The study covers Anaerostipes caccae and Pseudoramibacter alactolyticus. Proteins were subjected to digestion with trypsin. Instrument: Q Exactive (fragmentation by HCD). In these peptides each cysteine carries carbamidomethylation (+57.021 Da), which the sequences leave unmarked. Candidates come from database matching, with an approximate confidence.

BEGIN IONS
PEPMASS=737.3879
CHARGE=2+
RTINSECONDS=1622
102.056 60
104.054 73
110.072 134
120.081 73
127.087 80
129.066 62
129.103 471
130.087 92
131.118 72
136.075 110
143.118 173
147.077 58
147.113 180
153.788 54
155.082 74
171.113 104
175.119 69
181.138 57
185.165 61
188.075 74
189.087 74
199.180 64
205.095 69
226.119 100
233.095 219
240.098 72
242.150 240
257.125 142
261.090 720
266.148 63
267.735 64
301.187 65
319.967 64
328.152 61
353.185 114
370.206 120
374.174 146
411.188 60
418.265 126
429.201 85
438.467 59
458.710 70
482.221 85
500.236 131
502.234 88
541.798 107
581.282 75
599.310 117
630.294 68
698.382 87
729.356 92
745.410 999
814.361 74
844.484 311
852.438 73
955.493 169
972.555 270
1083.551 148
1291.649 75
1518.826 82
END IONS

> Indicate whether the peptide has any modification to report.
Nope.

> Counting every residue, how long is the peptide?
Length: 13 residues.

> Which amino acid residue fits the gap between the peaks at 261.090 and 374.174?
The two peaks differ by 113.084; this matches leucine or isoleucine (L/I), residue mass 113.084.

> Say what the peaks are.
{"147.113": "y1 +K", "418.265": "y4 +TAV", "745.410": "y7 +PTE", "844.484": "y8 +V", "261.090": "b2 +ME", "374.174": "b3 +I", "502.234": "b4 +Q", "630.294": "b5 +Q", "729.356": "b6 +V", "129.103": "y1-18", "130.087": "y1-17", "541.798": "y10-18(2+)", "233.095": "a2", "143.118": "internal AV-28", "171.113": "internal AV", "242.150": "internal IQ", "257.125": "internal QQ", "328.152": "internal PTE", "370.206": "internal IQQ", "429.201": "internal PTET", "500.236": "internal PTETA", "102.056": "imm. E", "104.054": "imm. M"}

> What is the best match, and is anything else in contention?
MEIQQVPTETAVK, 99%